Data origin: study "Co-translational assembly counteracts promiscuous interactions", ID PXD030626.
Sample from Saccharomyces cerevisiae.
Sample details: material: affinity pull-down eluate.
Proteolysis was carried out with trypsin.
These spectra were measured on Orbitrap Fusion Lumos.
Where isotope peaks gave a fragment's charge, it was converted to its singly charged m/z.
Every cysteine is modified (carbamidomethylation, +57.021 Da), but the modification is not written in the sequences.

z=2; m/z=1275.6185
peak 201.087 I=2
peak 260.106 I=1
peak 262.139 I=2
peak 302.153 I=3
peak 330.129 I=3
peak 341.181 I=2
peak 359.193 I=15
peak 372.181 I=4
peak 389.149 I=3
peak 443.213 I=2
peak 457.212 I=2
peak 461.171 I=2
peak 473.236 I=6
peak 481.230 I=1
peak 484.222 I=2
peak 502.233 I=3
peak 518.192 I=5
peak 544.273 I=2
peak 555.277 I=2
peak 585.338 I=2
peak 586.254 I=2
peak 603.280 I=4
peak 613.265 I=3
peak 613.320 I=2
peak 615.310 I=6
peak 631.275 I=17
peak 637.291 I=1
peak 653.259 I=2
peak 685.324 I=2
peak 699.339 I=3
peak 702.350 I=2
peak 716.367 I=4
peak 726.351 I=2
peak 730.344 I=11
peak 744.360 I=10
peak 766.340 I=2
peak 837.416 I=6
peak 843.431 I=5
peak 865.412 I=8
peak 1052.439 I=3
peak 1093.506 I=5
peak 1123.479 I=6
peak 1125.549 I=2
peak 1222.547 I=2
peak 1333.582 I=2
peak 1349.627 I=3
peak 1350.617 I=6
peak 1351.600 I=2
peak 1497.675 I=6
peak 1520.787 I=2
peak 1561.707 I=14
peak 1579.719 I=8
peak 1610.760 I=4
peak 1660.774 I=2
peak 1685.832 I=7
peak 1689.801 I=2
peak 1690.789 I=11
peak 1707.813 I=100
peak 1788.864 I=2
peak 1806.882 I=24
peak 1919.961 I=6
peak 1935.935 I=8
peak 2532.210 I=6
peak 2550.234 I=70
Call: IGMAEEIVPLFQVAWNDAANPDK plus a sodium ion in place of a proton (+21.982 Da), site not determined
Reliability: highly likely
Source protein: Acetyl-CoA carboxylase (ACC1, Q00955) | Species: Saccharomyces cerevisiae
Matched peaks:
  201.087 internal-AE
  260.106 internal-GMA
  262.139 y2
  302.153 b3
  330.129 internal-AEE
  341.181 y3-H2O
  359.193 y3
  389.149 internal-GMAE
  443.213 internal-AEEI
  461.171 internal-MAEE
  473.236 y4
  484.222 b5-H2O
  502.233 b5
  544.273 y5
  585.338 internal-PLFQV
  603.280 a6
  613.265 b6-H2O
  615.310 y6
  631.275 b6
  716.367 a7
  726.351 b7-H2O
  744.360 b7
  843.431 b8
  1052.439 y9
  1123.479 y10
  1222.547 y11
  1333.582 y12-NH3
  1350.617 y12
  1497.675 y13
  1610.760 y14
  1689.801 y15-H2O
  1690.789 y15-NH3
  1707.813 y15
  1788.864 y16-H2O
  1806.882 y16
  1919.961 y17
  1935.935 b17
  2550.234 parent